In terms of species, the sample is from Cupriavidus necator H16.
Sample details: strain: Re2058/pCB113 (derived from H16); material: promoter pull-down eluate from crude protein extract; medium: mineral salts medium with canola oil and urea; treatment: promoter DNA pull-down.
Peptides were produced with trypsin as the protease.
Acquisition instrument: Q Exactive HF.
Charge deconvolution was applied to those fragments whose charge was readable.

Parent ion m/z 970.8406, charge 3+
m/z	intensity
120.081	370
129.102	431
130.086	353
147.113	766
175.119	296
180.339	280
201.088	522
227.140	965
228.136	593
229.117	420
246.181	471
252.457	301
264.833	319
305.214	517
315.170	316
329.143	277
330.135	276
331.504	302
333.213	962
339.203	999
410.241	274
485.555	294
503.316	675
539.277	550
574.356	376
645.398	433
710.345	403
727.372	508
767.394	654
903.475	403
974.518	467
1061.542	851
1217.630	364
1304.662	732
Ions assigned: 147.113 -> y1 +K | 246.181 -> y2 +V | 333.213 -> y3 +S | 503.316 -> y5 +GL | 574.356 -> y6 +A | 645.398 -> y7 +A | 903.475 -> y9 +EE | 974.518 -> y10 +A | 1061.542 -> y11 +S | 1217.630 -> y13 +GV | 1304.662 -> y14 +S | 228.136 -> b2 +VQ | 315.170 -> b3 +S | 727.372 -> b7 | 129.102 -> y1-H2O | 130.086 -> y1-NH3 | 710.345 -> b7-NH3 | 201.088 -> internal AE | 229.117 -> internal ID | 329.143 -> internal QAE | 339.203 -> internal QPL | 410.241 -> internal PLQA
Proposed peptides:
* VQSNLGQPLQAEIDISGVSAEEAAGLSVK: very high
Mods: none | Calculated monoisotopic mass: 2909.4982 Da | Precursor error: +0.6 ppm | Explained intensity: 69% | Bond coverage: 14 of 28 | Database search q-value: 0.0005 | Species: Cupriavidus necator | Order not fixed by the main ion series: V1-Q2, N4-Q7, P8-I15, G17-V18, G25-L26